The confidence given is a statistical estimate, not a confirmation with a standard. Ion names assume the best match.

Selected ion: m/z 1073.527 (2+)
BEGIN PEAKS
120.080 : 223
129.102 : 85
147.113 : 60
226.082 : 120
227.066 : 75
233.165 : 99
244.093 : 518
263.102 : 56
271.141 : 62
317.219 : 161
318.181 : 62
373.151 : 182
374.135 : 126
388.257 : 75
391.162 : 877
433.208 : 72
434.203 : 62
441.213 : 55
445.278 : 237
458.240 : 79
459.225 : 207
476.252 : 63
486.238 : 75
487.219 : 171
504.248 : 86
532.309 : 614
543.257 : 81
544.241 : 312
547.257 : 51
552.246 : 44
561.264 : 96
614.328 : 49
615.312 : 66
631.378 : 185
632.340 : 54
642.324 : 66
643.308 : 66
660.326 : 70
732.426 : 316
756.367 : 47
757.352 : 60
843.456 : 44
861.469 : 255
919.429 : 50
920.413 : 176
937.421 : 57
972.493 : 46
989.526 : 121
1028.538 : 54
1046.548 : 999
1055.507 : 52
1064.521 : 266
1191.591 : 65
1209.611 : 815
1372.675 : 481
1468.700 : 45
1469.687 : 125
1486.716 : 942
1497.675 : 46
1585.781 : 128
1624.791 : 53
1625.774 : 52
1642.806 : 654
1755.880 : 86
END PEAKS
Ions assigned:
147.113	y1 +K
317.219	y3 +GL
388.257	y4 +A
445.278	y5 +G
532.309	y6 +S
631.378	y7 +V
732.426	y8 +T
861.469	y9 +E
989.526	y10 +Q
1046.548	y11 +G
1209.611	y12 +Y
1372.675	y13 +Y
1486.716	y14 +N
1585.781	y15 +V
1642.806	y16 +G
1755.880	y17 +I
244.093	b2 +QD
391.162	b3 +F
504.248	b4 +I
561.264	b5 +G
129.102	y1-H2O
843.456	y9-H2O
972.493	y10-NH3
1028.538	y11-H2O
1191.591	y12-H2O
1468.700	y14-H2O
1469.687	y14-NH3
1624.791	y16-H2O
1625.774	y16-NH3
226.082	b2-H2O
227.066	b2-NH3
373.151	b3-H2O
374.135	b3-NH3
486.238	b4-H2O
487.219	b4-NH3
543.257	b5-H2O
544.241	b5-NH3
642.324	b6-H2O
643.308	b6-NH3
756.367	b7-H2O
757.352	b7-NH3
919.429	b8-H2O
920.413	b8-NH3
1497.675	b13-H2O
476.252	a4
1064.521	p-H2O++
263.102	int. DF
271.141	int. GVN
318.181	int. FIG
433.208	int. DFIG
434.203	int. GVNY
120.080	imm(F)
Possible identities:
#1 QDFIGVNYYGQETVSGAGLK - 99%
Calculated monoisotopic mass: 2145.0378 Da; Intensity explained: 92%; Protein: Beta-glucosidase-like sfr2 (KIW84_040807, A0A9D4X830); Protein positions: 390-409; Taxon: Pisum sativum; Stretches of unproven order: Q1-D2, G18-L19

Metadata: The biological source of the sample is Lathyrus oleraceus. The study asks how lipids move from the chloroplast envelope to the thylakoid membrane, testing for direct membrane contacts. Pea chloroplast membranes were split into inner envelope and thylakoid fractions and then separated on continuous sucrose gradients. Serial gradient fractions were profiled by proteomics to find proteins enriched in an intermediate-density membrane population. The sample: material: chloroplast membrane fraction; extract: sucrose gradient membrane fraction, in-gel tryptic digest. Protein digestion was performed with trypsin. Spectra were acquired on Orbitrap Eclipse.